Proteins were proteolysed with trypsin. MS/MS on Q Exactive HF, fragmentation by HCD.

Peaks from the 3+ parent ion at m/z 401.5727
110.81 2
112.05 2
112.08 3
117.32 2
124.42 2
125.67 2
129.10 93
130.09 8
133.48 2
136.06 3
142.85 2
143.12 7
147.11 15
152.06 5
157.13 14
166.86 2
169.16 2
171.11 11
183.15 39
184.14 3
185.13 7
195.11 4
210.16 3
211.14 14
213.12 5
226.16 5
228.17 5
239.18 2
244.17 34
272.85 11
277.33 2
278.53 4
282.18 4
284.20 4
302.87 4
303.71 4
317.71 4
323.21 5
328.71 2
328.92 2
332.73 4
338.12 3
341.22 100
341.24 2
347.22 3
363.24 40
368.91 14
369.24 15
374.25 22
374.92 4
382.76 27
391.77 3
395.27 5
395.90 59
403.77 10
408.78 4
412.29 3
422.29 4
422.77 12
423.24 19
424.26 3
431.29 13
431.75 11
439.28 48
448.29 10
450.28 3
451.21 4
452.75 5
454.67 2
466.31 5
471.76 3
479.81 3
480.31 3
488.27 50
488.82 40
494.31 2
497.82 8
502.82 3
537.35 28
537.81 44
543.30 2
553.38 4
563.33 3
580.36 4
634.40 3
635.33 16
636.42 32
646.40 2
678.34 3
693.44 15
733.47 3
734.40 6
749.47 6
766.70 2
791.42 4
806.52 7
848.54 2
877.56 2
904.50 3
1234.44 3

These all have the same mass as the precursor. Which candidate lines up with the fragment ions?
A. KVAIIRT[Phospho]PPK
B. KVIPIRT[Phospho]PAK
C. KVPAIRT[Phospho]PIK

A, that is, KVAIIRT[Phospho]PPK. Matched b and y ion counts: 14 for A, 4 for B and 4 for C.

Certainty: 99%
Interpreted peaks: 147.11 = y1 | 244.17 = y2 | 341.22 = y3 | 171.11 = y3^2 | 678.34 = y5 | 791.42 = y6 | 904.50 = y7 | 452.75 = y7^2 | 488.27 = y8^2 | 537.81 = y9^2 | 228.17 = b2 | 412.29 = b4 | 341.24 = b6^2 | 431.75 = b7^2 | 129.10 = y1-18 | 130.09 = y1-17 | 226.16 = y2-18 | 323.21 = y3-18 | 424.26 = y4-98 | 580.36 = y5-98 | 693.44 = y6-98 | 347.22 = y6-98^2 | 806.52 = y7-98 | 403.77 = y7-98^2 | 877.56 = y8-98 | 439.28 = y8-98^2 | 488.82 = y9-98^2 | 210.16 = b2-18 | 211.14 = b2-17 | 282.18 = b3-17 | 395.27 = b4-17 | 332.73 = b6-17^2 | 382.76 = b7-98^2 | 423.24 = b7-17^2 | 431.29 = b8-98^2 | 471.76 = b8-17^2 | 479.81 = b9-98^2 | 368.91 = parent-98^3 | 395.90 = parent-17^3 | 157.13 = internal AI-28 | 185.13 = internal AI | 195.11 = internal PP | 284.20 = internal VAI | 338.12 = internal RT[Phospho] | 451.21 = internal IRT[Phospho]